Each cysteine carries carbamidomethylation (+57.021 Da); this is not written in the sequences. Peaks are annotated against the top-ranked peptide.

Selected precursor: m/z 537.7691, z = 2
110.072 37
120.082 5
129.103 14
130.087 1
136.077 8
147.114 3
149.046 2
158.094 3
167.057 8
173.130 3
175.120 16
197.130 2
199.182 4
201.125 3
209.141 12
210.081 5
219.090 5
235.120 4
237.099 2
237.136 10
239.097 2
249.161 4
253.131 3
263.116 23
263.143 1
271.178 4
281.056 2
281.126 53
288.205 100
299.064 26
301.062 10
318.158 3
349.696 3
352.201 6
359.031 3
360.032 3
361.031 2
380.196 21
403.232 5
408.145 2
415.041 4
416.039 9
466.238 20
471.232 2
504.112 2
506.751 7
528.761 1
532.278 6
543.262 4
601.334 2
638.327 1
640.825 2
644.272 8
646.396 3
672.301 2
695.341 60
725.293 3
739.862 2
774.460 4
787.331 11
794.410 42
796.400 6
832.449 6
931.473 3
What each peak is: 175.120: y(1), 288.205: y(2), 403.232: y(3), 532.278: y(4), 695.341: y(5), 794.410: y(6), 931.473: y(7), 466.238: y(7)++, 281.126: b(2), 380.196: b(3), 543.262: b(4), 672.301: b(5), 787.331: b(6), 158.094: y(1)-NH3, 271.178: y(2)-NH3, 263.116: b(2)-H2O, 253.131: a(2), 352.201: a(3), 528.761: p-H2O++, 209.141: int HV-CO, 237.136: int HV, 263.143: int VY, 408.145: int YED, 110.072: immonium H, 136.077: immonium Y
Rank 1: [Acetyl]-THVYEDLR
Certainty: 99%
Other candidates: nothing close
Modifications: acetylation on the N-terminus | Elemental formula: C47H71N13O16 | Precursor error: +8.8 ppm | Species: Homo sapiens | Order not fixed by the main ion series: none

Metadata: Organism(s): Homo sapiens. MS2 fragmentation method: HCD.